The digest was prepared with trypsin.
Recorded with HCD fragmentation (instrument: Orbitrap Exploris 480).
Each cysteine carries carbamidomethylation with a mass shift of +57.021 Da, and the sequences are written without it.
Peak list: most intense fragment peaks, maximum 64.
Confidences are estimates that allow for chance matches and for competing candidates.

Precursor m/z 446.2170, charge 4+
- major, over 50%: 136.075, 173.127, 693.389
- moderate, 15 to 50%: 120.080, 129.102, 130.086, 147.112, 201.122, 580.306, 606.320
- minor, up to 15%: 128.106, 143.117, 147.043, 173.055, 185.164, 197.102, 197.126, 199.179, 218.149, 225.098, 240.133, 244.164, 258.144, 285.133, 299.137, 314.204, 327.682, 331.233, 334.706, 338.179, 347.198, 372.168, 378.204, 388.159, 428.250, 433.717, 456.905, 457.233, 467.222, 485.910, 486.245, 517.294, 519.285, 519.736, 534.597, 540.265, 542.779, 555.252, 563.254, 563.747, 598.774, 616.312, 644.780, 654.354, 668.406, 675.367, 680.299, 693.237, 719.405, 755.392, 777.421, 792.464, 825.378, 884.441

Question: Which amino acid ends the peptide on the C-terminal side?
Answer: Lysine, i.e. K.

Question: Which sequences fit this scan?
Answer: YYSHFSLETHADAIK [confident, 99%]

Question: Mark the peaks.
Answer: 120.080: imm(F) | 129.102: y1-H2O+ | 130.086: y1-NH3+ | 136.075: imm(Y) | 147.112: y1+ | 299.137: a2+ | 314.204: y3-NH3+ | 327.682: y6++ | 331.233: y3+ | 378.204: y7++ | 388.159: int(YSH) | 428.250: y4-H2O+ | 433.717: y8-H2O++ | 456.905: y12+++ | 485.910: y13+++ | 486.245: y13+++ isotope | 517.294: y5+ | 540.265: y14+++ | 542.779: y10++ | 616.312: y11++ | 654.354: y6+ | 755.392: y7+ | 884.441: y8+

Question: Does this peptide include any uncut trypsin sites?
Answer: None were missed.

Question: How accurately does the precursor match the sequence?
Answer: The calculated m/z equals 446.2178; accordingly, the error equals -1.8 ppm.

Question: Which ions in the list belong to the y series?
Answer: y1, y3, y5, y6, y7, y8, y10, y11, y12, y13 and y14.